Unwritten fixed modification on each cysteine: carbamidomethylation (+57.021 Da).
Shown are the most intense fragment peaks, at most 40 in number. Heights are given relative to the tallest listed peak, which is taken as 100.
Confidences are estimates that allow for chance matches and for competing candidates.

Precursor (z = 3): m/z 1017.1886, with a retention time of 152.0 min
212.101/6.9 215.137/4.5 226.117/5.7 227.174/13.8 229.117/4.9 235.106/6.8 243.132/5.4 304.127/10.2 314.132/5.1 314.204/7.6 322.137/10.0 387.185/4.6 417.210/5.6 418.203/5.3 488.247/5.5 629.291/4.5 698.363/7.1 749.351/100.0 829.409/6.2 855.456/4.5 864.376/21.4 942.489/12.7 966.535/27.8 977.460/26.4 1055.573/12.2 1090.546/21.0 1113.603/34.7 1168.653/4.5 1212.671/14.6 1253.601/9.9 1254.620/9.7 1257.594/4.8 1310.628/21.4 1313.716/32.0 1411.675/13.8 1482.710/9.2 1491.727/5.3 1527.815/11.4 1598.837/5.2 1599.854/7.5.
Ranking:
  LLSPESALMLLEAQAATGYIIDPAYNER (98%)
Formula: C136H217N33O44S
Calculated mass: 3048.5478 Da
Bond coverage: 15 of 27
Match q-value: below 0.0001
Precursor neutral mass: 3048.544 Da
Interpreted peaks:
418.203: y3
749.351: y6
864.376: y7
977.460: y8
1090.546: y9
1253.601: y10
1310.628: y11
1411.675: y12
1482.710: y13
227.174: b2
314.204: b3
698.363: b7
942.489: b9
1055.573: b10
1168.653: b11
215.137: internal LE-CO
229.117: internal ID
235.106: internal AY
243.132: internal LE
304.127: internal TGY-H2O
314.132: internal SPE
322.137: internal TGY
629.291: internal PESALM

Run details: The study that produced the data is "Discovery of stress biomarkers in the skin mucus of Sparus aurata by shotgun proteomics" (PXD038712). Sampled organism(s): Sparus aurata. Protease for the digest: trypsin. For these measurements the instrument was Q Exactive.